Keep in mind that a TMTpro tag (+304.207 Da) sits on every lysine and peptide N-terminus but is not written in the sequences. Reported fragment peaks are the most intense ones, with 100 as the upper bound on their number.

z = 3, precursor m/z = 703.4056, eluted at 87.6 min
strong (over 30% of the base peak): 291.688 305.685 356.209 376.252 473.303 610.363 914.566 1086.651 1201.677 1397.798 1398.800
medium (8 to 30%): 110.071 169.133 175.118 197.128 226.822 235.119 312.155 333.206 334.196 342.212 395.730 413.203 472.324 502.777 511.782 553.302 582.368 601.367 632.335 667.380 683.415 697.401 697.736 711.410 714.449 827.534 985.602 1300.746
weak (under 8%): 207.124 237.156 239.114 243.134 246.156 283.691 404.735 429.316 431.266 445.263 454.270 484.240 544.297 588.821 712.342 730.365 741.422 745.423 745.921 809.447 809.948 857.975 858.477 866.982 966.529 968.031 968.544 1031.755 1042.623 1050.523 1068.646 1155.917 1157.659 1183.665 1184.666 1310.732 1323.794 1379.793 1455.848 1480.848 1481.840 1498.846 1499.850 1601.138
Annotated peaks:
m/z 110.071: immonium H
m/z 169.133: int(PV-28)
m/z 175.118: y1
m/z 197.128: int(PV)
m/z 207.124: int(PH-28)
m/z 235.119: int(PH)
m/z 239.114: int(HT)
m/z 243.134: int(LE)
m/z 246.156: y2
m/z 305.685: b3(2+)
m/z 312.155: int(PVD)
m/z 342.212: y3-17
m/z 356.209: b4(2+)
m/z 376.252: b1
m/z 395.730: b5-18(2+)
m/z 404.735: b5(2+)
m/z 413.203: int(TPVD)
m/z 445.263: b6-18(2+)
m/z 454.270: b6(2+)
m/z 472.324: y4
m/z 473.303: b2
m/z 484.240: int(PVDTA)
m/z 502.777: b7-18(2+)
m/z 511.782: b7(2+)
m/z 553.302: b8-18(2+)
m/z 582.368: a3
m/z 588.821: b9-18(2+)
m/z 601.367: y5
m/z 610.363: b3
m/z 632.335: b10-18(2+)
m/z 683.415: a4
m/z 697.401: p-18(3+)
m/z 697.736: p-17(3+)
m/z 711.410: b4
m/z 714.449: y6
m/z 745.423: b12-18(2+)
m/z 745.921: b12-18(2+) 13C
m/z 809.447: y15-18(2+)
m/z 809.948: b13-18(2+)
m/z 827.534: y7
m/z 857.975: y16-18(2+)
m/z 858.477: y16-18(2+) 13C
m/z 866.982: y16(2+)
m/z 914.566: y8
m/z 985.602: y9
m/z 1068.646: y10-18
m/z 1086.651: y10
m/z 1183.665: y11-18
m/z 1184.666: y11-18 13C
m/z 1201.677: y11
m/z 1300.746: y12
m/z 1379.793: y13-18
m/z 1397.798: y13
m/z 1398.800: y13 13C
m/z 1480.848: y14-18
m/z 1481.840: y14-18 13C
m/z 1498.846: y14
m/z 1499.850: y14 13C
Proposed sequence: APHTPVDTASLLELLAR 99%
Modifications: only the fixed ones; Theoretical neutral mass: 2107.1962 Da; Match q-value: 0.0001; Measured neutral mass: 2107.195 Da; Order taken from the database: none

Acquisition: The digest was prepared with trypsin. MS used: Orbitrap Fusion Lumos.